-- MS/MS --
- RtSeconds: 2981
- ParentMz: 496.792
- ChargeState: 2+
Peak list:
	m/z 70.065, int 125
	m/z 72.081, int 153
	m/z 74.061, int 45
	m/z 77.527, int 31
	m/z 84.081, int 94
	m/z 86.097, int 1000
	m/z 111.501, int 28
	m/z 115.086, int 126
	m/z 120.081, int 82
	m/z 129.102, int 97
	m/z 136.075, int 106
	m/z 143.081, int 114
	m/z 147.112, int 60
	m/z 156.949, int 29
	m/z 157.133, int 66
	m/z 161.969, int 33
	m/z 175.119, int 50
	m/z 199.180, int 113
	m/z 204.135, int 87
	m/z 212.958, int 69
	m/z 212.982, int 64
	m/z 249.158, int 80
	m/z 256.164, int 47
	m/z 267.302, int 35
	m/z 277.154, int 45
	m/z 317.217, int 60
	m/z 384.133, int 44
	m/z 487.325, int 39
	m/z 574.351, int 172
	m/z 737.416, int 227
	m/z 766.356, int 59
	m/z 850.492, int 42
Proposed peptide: AAIYSGLLGK [very high]
Chemical formula: C46H77N11O13
Theoretical neutral mass: 991.5702 Da
Intensity explained: 70%
Bond coverage: 7 of 9
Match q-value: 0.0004
From protein: L-serine deaminase (SDSL, A5PKH5)
Protein positions: 281-290
Cleavage: one end was not made by the enzyme
Order taken from the database: G6-L7
Assigned peaks: 84.081 imm(K-NH3), 86.097 imm(L/I), 115.086 a2, 129.102 y1-H2O, 136.075 imm(Y), 143.081 b2, 147.112 y1, 204.135 y2, 249.158 int(IY-CO), 256.164 b3, 277.154 int(IY), 317.217 y3, 487.325 y5, 574.351 y6, 737.416 y7, 850.492 y8

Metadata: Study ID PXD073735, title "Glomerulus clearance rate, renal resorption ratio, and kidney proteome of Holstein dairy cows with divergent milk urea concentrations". Sample species: Bos taurus. Sample conditions: strain: German Holstein; material: kidney cortex and medulla; medium: total mixed ration, 15% crude protein. The digest was prepared with trypsin. Mass spectrometer used: Q Exactive HF.